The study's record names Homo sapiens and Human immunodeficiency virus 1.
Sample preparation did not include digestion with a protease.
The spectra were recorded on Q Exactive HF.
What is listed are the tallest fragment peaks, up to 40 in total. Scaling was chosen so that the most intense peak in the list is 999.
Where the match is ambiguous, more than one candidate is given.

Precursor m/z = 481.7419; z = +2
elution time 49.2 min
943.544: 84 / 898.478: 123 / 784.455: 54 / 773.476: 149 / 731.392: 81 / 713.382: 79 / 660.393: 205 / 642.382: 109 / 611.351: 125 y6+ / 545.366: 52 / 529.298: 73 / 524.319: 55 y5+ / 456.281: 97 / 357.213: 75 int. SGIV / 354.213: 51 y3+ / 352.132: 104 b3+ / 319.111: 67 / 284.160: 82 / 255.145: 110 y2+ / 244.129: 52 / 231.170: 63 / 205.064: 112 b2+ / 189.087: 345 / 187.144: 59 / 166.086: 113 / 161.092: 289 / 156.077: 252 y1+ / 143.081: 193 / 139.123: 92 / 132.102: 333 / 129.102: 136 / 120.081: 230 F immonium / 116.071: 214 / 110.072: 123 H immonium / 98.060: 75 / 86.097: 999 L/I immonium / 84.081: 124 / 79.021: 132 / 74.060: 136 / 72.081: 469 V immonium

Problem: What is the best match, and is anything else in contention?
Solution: {"M(ox)GFSGIVVH": "almost certain, 99%"}

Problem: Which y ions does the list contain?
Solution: y1, y2, y3, y5 and y6.

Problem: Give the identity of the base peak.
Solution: The ion L/I immonium gives the peak at m/z 86.097; it corresponds to the immonium ion of leucine or isoleucine.